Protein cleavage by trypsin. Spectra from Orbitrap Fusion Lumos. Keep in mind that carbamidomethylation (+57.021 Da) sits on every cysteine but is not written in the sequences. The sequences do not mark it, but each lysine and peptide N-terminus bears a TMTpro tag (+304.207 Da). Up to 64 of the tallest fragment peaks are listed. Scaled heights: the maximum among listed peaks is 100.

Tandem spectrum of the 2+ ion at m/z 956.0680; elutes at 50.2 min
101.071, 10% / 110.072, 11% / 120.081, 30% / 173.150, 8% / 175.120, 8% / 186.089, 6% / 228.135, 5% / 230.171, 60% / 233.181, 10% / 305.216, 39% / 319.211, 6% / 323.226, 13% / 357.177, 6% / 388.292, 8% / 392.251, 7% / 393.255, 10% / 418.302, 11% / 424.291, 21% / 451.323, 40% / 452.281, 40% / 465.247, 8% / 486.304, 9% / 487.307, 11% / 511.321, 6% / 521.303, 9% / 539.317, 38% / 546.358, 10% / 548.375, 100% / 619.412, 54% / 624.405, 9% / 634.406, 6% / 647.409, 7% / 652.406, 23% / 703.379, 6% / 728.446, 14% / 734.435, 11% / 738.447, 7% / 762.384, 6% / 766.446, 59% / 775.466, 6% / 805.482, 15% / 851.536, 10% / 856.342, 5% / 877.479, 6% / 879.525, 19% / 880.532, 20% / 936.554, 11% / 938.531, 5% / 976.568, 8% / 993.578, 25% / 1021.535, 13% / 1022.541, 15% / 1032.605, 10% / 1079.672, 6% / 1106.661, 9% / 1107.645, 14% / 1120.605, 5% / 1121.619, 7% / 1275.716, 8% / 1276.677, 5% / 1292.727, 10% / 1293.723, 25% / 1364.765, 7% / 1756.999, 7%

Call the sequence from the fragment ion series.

The neutral mass calculated from the precursor m/z 956.0680 and charge 2+ is 1910.121 Da.

y series, reading in from the C-terminus, initial value water plus a proton (19.018):
y1 451.323: +432.305 = K(+304.21)
y2 548.375: +97.052 = P
y3 619.412: +71.037 = A
y4 734.435: +115.023 = D
y5 805.482: +71.047 = A
y(n) 1032.605: +227.123 = possibly A + R, or L/I + N, or Q + V (order not shown)
Delta (MH+ - last y): 878.52 = a gap (residues unknown)

b series, reading in from the N-terminus, initial value a proton (1.007):
b1 452.281: +451.274 = F with the terminal +304.21
b2 539.317: +87.036 = S
b3 652.406: +113.089 = L/I
b4 766.446: +114.040 = N
b5 879.525: +113.079 = L/I
b6 936.554: +57.029 = G
b7 993.578: +57.024 = G
b8 1106.661: +113.083 = L/I
b(n) 1292.727: +186.066 = possibly W, or A + D, or E + G (order not shown)
From the last b ion to the whole peptide (MH+ - H2O): 600.39 = a gap (residues unknown)

Matched peptide: FSLNLGGIADAPK. Calculated mass: 1910.112 Da. The masses do not tell L from I, so that choice is not read from the ladders.

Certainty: confident
Peaks accounted for: [(548.375, "y2"), (766.446, "b4"), (619.412, "y3"), (451.323, "y1"), (452.281, "b1"), (305.216, "whole tag"), (539.317, "b2"), (120.081, "Imm-F"), (993.578, "b7"), (652.406, "b3"), (424.291, "a1"), (880.532, "b5 M+1"), (879.525, "b5"), (805.482, "y5"), (734.435, "y4"), (936.554, "b6"), (851.536, "a5"), (1292.727, "b10"), (1032.605, "y8"), (624.405, "a3"), (521.303, "b2-H2O"), (1106.661, "b8"), (738.447, "a4"), (357.177, "GIAD internal"), (511.321, "a2"), (228.135, "LN internal")]